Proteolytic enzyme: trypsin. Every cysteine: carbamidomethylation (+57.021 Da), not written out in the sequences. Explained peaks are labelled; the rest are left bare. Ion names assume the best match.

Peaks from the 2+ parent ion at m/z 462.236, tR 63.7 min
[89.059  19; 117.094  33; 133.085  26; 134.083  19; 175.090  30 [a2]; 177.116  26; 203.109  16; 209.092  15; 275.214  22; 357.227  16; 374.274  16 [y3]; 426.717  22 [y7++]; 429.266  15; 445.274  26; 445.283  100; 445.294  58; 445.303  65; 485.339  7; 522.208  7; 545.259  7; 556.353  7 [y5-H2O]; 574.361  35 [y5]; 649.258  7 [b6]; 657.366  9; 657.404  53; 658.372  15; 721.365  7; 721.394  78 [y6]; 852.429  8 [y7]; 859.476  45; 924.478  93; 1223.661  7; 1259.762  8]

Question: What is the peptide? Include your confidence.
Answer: AMM[Oxidation]EAVKK, probability 99%